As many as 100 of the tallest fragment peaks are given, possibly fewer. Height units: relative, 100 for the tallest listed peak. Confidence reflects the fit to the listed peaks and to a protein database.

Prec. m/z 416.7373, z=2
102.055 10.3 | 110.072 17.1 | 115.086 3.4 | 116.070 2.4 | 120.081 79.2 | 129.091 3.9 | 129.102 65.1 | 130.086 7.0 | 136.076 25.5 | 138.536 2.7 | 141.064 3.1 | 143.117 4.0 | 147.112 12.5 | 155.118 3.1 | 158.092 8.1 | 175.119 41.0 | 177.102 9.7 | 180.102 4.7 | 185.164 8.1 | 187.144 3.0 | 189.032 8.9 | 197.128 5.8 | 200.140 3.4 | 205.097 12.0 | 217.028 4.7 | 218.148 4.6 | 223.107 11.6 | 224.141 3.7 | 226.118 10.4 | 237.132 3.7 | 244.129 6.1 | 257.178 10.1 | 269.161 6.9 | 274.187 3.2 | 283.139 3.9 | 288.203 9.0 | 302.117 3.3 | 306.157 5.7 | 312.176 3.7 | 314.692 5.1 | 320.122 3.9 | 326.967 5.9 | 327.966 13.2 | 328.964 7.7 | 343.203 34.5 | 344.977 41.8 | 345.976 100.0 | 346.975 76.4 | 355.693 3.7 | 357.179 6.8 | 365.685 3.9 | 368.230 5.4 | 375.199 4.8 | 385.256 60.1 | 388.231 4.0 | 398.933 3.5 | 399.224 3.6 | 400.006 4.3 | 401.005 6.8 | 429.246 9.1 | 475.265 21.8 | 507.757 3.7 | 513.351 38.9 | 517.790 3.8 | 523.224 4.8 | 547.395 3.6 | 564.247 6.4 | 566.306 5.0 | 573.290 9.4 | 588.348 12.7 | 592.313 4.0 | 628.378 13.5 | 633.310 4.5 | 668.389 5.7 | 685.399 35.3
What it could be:
  FGDKPLR (confidence 0.99)
Calculated monoisotopic mass: 831.4603 Da; Error: -0.3 ppm; Explained intensity: 36%; Protein: Cell division protein ZipA (zipA, Q9KTD2); Position in protein: 35-41; Species: Vibrio cholerae; Neutral mass: 831.460 Da
Explained peaks: 120.081 -> Imm-F | 158.092 -> y1-NH3 | 175.119 -> y1 | 177.102 -> a2 | 205.097 -> b2 | 257.178 -> y4++ | 288.203 -> y2 | 302.117 -> b3-H2O | 314.692 -> y5++ | 320.122 -> b3 | 343.203 -> y6++ | 368.230 -> y3-NH3 | 385.256 -> y3 | 513.351 -> y4 | 628.378 -> y5 | 685.399 -> y6

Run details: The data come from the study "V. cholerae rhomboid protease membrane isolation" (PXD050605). The origin of the sample is Vibrio cholerae O1 biovar El Tor str. N16961. Recorded for this sample: strain: N16961; material: membrane fraction; fraction: gel band 10. Enzyme used for proteolysis: trypsin. Data acquired on Orbitrap Fusion Lumos.